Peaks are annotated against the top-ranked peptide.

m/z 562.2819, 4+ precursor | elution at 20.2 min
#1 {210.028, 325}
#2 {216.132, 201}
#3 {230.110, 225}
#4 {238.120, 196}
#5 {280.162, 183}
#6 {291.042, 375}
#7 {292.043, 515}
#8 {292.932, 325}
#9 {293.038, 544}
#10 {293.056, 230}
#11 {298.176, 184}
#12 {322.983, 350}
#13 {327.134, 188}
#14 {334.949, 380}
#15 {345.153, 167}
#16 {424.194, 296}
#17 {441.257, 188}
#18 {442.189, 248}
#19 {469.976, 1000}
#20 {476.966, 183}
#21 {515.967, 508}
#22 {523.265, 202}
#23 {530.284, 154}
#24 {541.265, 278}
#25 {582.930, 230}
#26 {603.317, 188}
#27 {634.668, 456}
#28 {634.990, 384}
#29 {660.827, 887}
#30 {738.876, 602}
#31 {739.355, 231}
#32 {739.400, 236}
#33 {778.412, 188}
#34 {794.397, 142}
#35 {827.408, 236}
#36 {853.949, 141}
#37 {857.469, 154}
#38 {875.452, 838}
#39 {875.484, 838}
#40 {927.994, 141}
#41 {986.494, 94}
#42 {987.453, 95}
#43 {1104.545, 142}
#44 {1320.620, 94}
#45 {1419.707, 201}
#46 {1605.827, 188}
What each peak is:
y7+ 778.412
y8+ +P 875.452
y10+ +TQ 1104.545
y11++ +T 603.317
y12+ +D 1320.620
y12++ 660.827
y13+ +V 1419.707
y14++ +G 738.876
y18+++ 634.668
b5+ 442.189
b6+ +V 541.265
b9+ +TQG 827.408
y2-H2O+ 216.132
y8-H2O+ 857.469
y9-NH3+ 986.494
y15-NH3++ 794.397
b4-H2O+ 327.134
int TPV 298.176
Shortlist:
1. ADGTPVTQGVDTTQPSKQSNSK [very likely, 90%]
Modifications: none | Chemical formula: C91H152N28O38 | Precursor error: +7.2 ppm | Bonds covered: 10 of 21 | Observed mass: 2245.098 Da | Order not shown by the fragments: A1-T4, T7-Q8, T13-Q14, S16-K22

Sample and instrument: The digest was prepared with trypsin.